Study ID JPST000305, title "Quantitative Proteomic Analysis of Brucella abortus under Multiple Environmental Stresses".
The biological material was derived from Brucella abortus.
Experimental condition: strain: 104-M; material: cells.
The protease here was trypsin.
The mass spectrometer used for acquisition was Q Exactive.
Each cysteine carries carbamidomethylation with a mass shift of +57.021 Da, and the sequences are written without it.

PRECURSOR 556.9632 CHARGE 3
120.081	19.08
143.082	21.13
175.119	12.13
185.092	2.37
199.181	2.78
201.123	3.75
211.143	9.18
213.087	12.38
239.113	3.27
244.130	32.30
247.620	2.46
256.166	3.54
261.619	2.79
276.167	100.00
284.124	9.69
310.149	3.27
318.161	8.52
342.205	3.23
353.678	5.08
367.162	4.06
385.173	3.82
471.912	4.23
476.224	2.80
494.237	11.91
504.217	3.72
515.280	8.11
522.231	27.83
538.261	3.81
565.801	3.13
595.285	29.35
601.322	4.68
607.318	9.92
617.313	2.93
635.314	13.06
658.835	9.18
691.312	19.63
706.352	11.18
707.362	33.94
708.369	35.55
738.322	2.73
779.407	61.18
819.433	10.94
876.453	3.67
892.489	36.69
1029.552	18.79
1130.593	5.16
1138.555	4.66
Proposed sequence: AALPDATHLALGFDTR
Confidence: secure
Runners-up: none
Theoretical neutral mass: 1667.8631 Da; Error: +2.8 ppm; Matched intensity: 76%; Backbone bonds with an ion: 13 of 15; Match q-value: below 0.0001; Protein: Saccharopine dehydrogenase NADP binding domain-containing protein (BruAb2_1086, Q576H5); Residues: 143-158; Protein's organism: Brucella abortus; Observed mass: 1667.868 Da
Labelled peaks:
* 120.081 = Imm-F
* 143.082 = b2
* 175.119 = y1
* 185.092 = internal PD-28
* 211.143 = internal LP
* 213.087 = internal PD
* 239.113 = internal TH
* 256.166 = b3
* 276.167 = y2
* 284.124 = internal PDA
* 385.173 = internal PDAT
* 471.912 = y13^3
* 515.280 = y9^2
* 522.231 = internal PDATH
* 538.261 = y4
* 565.801 = y10^2
* 595.285 = y5
* 601.322 = y11^2
* 635.314 = internal PDATHL
* 658.835 = y12^2
* 707.362 = y13^2
* 708.369 = y6
* 779.407 = y7
* 892.489 = y8
* 1029.552 = y9
* 1130.593 = y10